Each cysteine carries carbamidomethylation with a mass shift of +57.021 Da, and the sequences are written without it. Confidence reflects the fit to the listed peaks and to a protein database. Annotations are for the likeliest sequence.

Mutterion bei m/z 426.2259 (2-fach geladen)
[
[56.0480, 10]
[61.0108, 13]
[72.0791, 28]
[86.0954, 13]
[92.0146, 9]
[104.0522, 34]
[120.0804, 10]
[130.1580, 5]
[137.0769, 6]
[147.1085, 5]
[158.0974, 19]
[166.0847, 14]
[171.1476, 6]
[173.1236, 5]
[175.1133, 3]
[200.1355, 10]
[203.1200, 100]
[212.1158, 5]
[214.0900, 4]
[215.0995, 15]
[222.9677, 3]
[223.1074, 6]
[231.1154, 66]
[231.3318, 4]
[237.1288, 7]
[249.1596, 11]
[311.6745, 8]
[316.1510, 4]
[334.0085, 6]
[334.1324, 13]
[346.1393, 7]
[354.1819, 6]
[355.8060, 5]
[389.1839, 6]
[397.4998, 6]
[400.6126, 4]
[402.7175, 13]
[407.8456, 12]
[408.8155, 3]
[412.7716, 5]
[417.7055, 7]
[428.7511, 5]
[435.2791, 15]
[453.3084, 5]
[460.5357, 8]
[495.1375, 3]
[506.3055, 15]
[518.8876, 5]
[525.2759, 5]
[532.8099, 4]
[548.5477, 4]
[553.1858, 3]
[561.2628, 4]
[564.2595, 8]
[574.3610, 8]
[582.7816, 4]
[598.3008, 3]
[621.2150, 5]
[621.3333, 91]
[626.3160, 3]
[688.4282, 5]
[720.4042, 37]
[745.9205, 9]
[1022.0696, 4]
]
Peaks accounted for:
* 203.1200 = a2
* 621.3333 = y5
* 231.1154 = b2
* 720.4042 = y6
* 104.0522 = immonium M
* 72.0791 = immonium V
* 506.3055 = y4
* 435.2791 = y3
* 86.0954 = immonium L/I
* 120.0804 = immonium F
* 564.2595 = b5
* 346.1393 = b3
* 417.7055 = prec-NH3++
Potential peptides:
  MVDAFLR: 95%
PTMs: none
Mass error: +0.2 ppm
Explained intensity: 56%
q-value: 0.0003
Protein match: Homoserine kinase (L484_013723, W9QLK0)
Location: 336-342

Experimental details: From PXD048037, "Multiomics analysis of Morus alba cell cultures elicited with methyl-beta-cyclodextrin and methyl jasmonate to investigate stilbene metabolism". The sample analysed here came from Morus alba. Sample details: material: suspension culture cells; extract: total protein, phenol extraction, tryptic digest; treatment: control (unelicited); time: 72 h. Proteins were proteolysed with trypsin. Instrument = 6550 iFunnel Q-TOF LC/MS; fragmentation = CID.